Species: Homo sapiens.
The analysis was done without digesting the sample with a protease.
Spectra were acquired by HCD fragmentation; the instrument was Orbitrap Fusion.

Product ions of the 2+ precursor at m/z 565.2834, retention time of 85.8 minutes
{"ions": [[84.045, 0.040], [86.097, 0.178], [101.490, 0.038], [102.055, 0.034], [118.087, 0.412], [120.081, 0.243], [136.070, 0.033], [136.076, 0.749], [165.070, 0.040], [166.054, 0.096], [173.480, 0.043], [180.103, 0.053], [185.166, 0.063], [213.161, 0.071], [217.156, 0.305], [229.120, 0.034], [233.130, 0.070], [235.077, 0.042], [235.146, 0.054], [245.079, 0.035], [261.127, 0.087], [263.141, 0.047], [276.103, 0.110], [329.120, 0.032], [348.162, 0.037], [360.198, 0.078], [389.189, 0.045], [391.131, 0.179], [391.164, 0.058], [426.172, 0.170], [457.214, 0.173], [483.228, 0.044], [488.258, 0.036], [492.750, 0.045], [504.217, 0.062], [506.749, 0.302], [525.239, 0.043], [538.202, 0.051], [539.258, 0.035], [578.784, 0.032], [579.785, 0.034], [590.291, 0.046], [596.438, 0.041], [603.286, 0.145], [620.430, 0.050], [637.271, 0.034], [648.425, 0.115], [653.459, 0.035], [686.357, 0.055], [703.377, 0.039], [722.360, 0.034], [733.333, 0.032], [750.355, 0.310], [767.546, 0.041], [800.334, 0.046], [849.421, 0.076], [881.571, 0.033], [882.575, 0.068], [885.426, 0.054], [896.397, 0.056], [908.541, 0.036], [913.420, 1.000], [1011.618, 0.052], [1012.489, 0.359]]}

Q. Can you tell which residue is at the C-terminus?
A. V = valine.

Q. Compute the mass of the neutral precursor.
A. Computed: 1128.552 Da. Method: (m/z − 1.00728) × 2.

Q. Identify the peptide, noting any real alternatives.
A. VLM[Oxidation]QDFYVV
Est. probability: 0.99
Runners-up: -

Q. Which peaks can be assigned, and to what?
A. 84.045 is Imm-Q-NH3 | 86.097 is Imm-L/I | 118.087 is y1 | 120.081 is Imm-F | 136.076 is Imm-Y | 185.166 is a2 | 213.161 is b2 | 217.156 is y2 | 235.146 is YV-CO internal | 261.127 is LM[Oxidation] internal | 263.141 is YV internal | 276.103 is M[Oxidation]Q internal | 360.198 is b3 | 389.189 is LM[Oxidation]Q internal | 391.131 is M[Oxidation]QD internal | 391.164 is QDF internal | 426.172 is DFY internal | 488.258 is b4 | 504.217 is LM[Oxidation]QD internal | 525.239 is DFYV internal | 538.202 is M[Oxidation]QDF internal | 603.286 is b5 | 686.357 is b6-CH4SO | 722.360 is a6 | 733.333 is b6-NH3 | 750.355 is b6 | 849.421 is b7-CH4SO | 885.426 is a7 | 896.397 is b7-NH3 | 913.420 is b7 | 1012.489 is b8

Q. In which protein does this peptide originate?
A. Phosphatidylinositol 4-phosphate 5-kinase type-1 alpha (PIP5K1A, Q99755), residues 108 to 116 (shared; other genes: 2).

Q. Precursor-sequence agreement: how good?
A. Calculated m/z 565.2835 implies an error of -0.3 ppm.

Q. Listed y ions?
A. y1 and y2.

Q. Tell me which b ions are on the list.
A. b2, b3, b4, b5, b6, b7 and b8.